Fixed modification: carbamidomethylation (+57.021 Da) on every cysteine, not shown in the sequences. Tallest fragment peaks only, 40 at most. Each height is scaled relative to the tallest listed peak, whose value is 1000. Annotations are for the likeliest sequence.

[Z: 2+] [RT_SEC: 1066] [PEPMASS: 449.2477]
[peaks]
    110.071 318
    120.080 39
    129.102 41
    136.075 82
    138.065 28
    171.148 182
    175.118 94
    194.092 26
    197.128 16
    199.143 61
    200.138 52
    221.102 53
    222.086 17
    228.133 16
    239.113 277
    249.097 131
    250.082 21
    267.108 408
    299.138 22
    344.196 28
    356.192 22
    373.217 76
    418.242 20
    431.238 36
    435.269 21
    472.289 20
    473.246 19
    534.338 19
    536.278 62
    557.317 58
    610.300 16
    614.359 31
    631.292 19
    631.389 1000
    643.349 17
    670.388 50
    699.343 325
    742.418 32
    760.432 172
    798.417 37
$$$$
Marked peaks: 175.12 is y1, 435.27 is y3, 534.34 is y4, 631.39 is y5, 760.43 is y6, 267.11 is b2, 610.30 is b5, 418.24 is y3-17, 614.36 is y5-17, 742.42 is y6-18, 249.10 is b2-18, 239.11 is a2, 197.13 is internal PV, 344.20 is internal PVF, 110.07 is immonium H, 120.08 is immonium F
Candidate: HEPVFIR
Reliability: 99%
Mods: none
Theoretical neutral mass: 896.4868 Da
Matched intensity: 66%
Bond coverage: 6 of 6

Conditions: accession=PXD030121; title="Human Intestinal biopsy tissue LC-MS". Species sampled: Homo sapiens. Sample details: material: colon biopsy tissue; clinical group: severe ulcerative colitis; treatment: none (no infliximab history). Enzymatic digestion was performed using trypsin. For these measurements the instrument was Orbitrap Exploris 480 and fragmentation was done by HCD.